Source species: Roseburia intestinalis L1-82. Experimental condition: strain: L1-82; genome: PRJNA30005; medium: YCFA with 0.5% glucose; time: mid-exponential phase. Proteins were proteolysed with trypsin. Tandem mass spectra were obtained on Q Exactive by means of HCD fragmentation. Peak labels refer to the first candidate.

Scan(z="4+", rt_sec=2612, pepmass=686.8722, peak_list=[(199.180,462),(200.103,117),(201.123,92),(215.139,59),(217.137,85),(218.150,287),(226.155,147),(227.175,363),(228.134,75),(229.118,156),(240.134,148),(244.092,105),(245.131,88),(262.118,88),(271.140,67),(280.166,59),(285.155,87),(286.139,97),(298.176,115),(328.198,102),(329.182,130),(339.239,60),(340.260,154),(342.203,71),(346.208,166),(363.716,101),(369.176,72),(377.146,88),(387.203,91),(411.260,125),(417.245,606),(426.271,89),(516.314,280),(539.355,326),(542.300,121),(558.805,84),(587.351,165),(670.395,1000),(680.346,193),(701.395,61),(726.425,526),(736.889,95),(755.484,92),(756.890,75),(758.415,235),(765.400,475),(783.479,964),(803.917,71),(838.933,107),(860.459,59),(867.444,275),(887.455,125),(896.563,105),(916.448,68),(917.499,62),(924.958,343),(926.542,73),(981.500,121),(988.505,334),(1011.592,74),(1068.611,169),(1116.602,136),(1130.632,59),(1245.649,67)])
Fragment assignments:
mz,ion
218.150,y(2) +AK
346.208,y(3) +Q
417.245,y(4) +A
516.314,y(5) +V
587.351,y(6) +A
701.395,y(7) +N
758.415,y(8) +G
887.455,y(9) +E
988.505,y(10) +T
1116.602,y(11) +K
558.805,y(11)++
1245.649,y(12) +E
680.346,y(13)++ +N
736.889,y(14)++ +L
765.400,y(15)++ +G
838.933,y(16)++ +F
867.444,y(17)++ +G
924.958,y(18)++ +D
981.500,y(19)++ +L
226.155,b(2) +KP
426.271,b(4) +TV
539.355,b(5) +L
670.395,b(6) +M
783.479,b(7) +I
896.563,b(8) +L
1011.592,b(9) +D
1068.611,b(10) +G
201.123,y(2)-NH3
328.198,y(3)-H2O
329.182,y(3)-NH3
756.890,y(15)-NH3++
916.448,y(18)-NH3++
755.484,a(7)
200.103,internal AQ
217.137,internal LM-CO
228.134,internal LN
229.118,internal LD
244.092,internal NE
245.131,internal LM
262.118,internal GFG
271.140,internal AQA
280.166,internal PTV-H2O
285.155,internal GLN
286.139,internal LDG
298.176,internal PTV
342.203,internal ILD
377.146,internal DGFG
411.260,internal PTVL
542.300,internal PTVLM
Putative peptide: KPTVLMILDGFGLNEKTEGNAVAQAK
Conf.: near certain
Alternatives: -
Mods: none | Elemental formula: C121H202N32O38S | Precursor mass error: +0.7 ppm | Intensity explained: 79% | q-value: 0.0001 | Organism: Roseburia intestinalis | Observed mass: 2743.460 Da
Probable second peptide in the scan: IILLLM[+15.9949]ESGFTVPTQRPK, 3+, precursor 687.06. Ions: b(2) 227.175, b(3) 340.260, y(6) 726.425, y(8) 926.542, y(10) 1130.632